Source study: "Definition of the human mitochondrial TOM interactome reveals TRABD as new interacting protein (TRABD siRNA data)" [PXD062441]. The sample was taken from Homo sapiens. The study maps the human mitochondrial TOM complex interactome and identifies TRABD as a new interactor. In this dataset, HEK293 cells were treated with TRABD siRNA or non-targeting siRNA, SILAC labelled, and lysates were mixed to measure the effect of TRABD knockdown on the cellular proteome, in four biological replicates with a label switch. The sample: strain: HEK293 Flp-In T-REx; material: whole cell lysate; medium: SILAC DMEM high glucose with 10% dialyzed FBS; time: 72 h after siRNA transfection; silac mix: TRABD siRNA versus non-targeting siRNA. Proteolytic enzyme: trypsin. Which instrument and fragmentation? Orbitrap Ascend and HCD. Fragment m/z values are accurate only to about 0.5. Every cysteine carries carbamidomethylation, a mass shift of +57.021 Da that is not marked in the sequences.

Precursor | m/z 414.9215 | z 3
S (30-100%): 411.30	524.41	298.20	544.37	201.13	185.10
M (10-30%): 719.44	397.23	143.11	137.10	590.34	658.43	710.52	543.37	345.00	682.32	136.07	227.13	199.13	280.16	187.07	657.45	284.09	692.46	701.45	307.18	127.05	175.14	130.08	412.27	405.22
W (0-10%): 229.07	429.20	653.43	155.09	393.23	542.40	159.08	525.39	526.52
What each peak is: y1+ = 185.10, y2+ = 298.20, y3+ = 411.30, y4+ = 524.41, y5+ = 653.43, y6+ = 710.52, b3+ = 307.18, b6+ = 590.34, b7+ = 719.44, y2-H2O+ = 280.16, y6-H2O+ = 692.46, y3+ M+1 = 412.27, y4+ M+1 = 525.39
Top hit: K(+8)LGPEGELLIR(+10) [0.99]
Monoisotopic mass: 1241.7462 Da | Bonds covered: 7 of 10 | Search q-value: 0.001 | Source protein: Neutral amino acid transporter B(0) (SLC1A5, Q15758) | Position in protein: 247-257 | Species: Homo sapiens | Neutral mass: 1241.743 Da | Order not shown by the fragments: K1-G3, P4-E5